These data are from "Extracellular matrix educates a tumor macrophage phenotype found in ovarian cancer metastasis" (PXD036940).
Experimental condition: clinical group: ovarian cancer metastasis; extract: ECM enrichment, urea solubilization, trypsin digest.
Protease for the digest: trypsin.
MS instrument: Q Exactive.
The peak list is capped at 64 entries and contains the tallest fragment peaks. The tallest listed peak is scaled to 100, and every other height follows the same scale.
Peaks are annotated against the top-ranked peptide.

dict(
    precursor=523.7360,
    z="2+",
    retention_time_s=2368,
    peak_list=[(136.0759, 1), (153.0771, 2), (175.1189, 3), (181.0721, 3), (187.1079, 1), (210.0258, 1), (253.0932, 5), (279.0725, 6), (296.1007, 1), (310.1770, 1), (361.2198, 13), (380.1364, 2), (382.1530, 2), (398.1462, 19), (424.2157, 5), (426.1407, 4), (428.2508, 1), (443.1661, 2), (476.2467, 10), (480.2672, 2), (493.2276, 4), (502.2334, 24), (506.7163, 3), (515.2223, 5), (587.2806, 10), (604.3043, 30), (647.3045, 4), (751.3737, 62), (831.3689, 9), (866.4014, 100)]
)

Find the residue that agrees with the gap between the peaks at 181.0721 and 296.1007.
Spacing 115.0286 -> aspartate (D), residue mass 115.0269.

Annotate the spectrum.
175.12: y1+ +R | 361.22: y3+ +SV | 476.25: y4+ +D | 604.30: y5+ +Q | 751.37: y6+ +F | 866.40: y7+ +D | 181.07: b1+ +[Carbamyl]-H | 296.10: b2+ +D | 443.17: b3+ +F | 587.28: y5-NH3+ | 153.08: a1+ | 515.22: precursor-NH3++ | 187.11: int(SV)

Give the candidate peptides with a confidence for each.
[Carbamyl]-HDFQDSVR
Estimated probability: 0.90

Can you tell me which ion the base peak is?
That peak, m/z 866.4014, is y7+: the last 7 residues (DFQDSVR), charge 1+.

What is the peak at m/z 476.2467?
The signal at m/z 476.2467 corresponds to y4+, namely the last 4 residues (DSVR), charge 1+.

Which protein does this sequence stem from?
Integrin alpha-1 (ITGA1, P56199), residues 767 to 774.